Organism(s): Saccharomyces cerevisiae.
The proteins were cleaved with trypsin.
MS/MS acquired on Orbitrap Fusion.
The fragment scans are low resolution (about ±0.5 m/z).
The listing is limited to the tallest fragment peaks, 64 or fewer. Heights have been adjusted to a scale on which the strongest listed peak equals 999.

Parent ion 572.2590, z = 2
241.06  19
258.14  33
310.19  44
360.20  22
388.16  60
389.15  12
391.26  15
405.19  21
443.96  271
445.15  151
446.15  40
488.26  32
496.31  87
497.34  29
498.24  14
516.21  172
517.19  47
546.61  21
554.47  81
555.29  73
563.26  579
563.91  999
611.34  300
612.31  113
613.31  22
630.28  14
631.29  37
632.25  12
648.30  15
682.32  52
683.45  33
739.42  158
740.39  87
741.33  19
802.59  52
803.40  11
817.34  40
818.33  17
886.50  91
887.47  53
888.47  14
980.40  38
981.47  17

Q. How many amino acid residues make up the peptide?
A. Length: 9 residues.

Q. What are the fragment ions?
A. y2 (310.19); y3 (496.31); y4 (611.34); y5 (682.32); y6 (739.42); y7 (886.50); y7 2+ (443.96); b2 (258.14); b3 (405.19); b6 (648.30); b3-NH3 (388.16); b5-NH3 (516.21); b6-H2O (630.28); b6-NH3 (631.29); b7-NH3 (817.34); b8-NH3 (980.40); precursor-H2O 2+ (563.26); b3-NH3 13C (389.15); y3 13C (497.34); b5-NH3 13C (517.19); y4 13C (612.31); b6-NH3 13C (632.25); y6 13C (740.39); b7-NH3 13C (818.33); y7 13C (887.47); b8-NH3 13C (981.47)

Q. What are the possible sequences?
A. QEFGADWYK, 99%

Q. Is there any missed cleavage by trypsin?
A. None present.

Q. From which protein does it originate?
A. SWI/SNF complex subunit SWI3 (SWI3, P32591), residues 540 to 548.